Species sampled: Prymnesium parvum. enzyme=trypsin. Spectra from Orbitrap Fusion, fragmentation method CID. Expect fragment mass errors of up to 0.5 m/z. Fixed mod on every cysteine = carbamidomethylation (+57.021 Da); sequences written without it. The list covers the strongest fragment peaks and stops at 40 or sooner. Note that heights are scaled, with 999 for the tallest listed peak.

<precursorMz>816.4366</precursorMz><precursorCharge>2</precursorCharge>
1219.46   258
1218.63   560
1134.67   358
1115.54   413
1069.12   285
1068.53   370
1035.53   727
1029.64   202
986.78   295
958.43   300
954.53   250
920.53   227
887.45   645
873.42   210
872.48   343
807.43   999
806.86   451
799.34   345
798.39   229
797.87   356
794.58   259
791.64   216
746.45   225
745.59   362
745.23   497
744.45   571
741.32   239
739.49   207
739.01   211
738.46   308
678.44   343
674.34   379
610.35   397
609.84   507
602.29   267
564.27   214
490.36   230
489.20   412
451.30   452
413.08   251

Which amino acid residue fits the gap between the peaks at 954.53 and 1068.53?
A residue mass of 114.04, that of asparagine (N), matches the observed gap of 114.00.

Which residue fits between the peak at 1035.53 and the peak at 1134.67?
Taking the difference yields 99.14, in agreement with valine (V), residue mass 99.07.

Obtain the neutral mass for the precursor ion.
Mass (neutral) 1630.859 Da, computed as (m/z − 1.00728) × 2.

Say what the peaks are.
y3 +LYR (451.30) | y4 +L (564.27) | y5 +N (678.44) | y6 +I (791.64) | y7 +E (920.53) | y8 +D (1035.53) | y9 +V (1134.67) | b9 (954.53) | b10 +N (1068.53) | precursor-H2O²⁺ (807.43)

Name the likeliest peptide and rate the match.
VAQAQVDEINLLYR
Probability correct: 0.99

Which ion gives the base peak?
m/z 807.43 represents precursor-H2O²⁺, namely the whole peptide after loss of water.